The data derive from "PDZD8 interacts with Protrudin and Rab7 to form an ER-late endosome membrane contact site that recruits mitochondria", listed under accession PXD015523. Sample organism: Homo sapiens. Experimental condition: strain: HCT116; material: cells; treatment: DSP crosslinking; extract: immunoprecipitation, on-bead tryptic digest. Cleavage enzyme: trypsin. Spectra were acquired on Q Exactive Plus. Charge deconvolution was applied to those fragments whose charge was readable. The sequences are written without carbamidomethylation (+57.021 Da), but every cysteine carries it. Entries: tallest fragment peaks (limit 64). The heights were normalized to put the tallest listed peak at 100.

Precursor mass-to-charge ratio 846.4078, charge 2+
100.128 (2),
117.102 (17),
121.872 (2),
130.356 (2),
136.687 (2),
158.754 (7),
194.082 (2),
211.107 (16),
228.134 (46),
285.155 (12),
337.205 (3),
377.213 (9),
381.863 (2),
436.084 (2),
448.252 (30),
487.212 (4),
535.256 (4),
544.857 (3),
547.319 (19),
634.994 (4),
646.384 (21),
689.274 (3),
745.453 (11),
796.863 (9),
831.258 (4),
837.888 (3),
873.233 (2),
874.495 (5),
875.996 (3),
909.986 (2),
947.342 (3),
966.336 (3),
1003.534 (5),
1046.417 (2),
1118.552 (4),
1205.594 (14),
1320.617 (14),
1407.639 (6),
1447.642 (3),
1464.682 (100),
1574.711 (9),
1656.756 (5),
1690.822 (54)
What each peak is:
b(2)-NH3 211.107
b(2) 228.134
b(3) 285.155
y(3) 377.213
y(4) 448.252
b(5) 487.212
y(5) 547.319
y(6) 646.384
b(7) 689.274
y(7) 745.453
y(15)^2+ 796.863
parent-NH3^2+ 837.888
y(8) 874.495
b(9) 947.342
y(9) 1003.534
b(10) 1046.417
y(10) 1118.552
y(11) 1205.594
y(12) 1320.617
y(13) 1407.639
y(14)-NH3 1447.642
y(14) 1464.682
y(15)-H2O 1574.711
First choice: VQGSDSDEEVVVATTR (high)
PTMs: none
Elemental formula: C68H114N20O30
Intensity explained: 74%
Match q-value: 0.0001
Species: Homo sapiens
Observed mass: 1690.801 Da
Order not fixed by the main ion series: T14-R16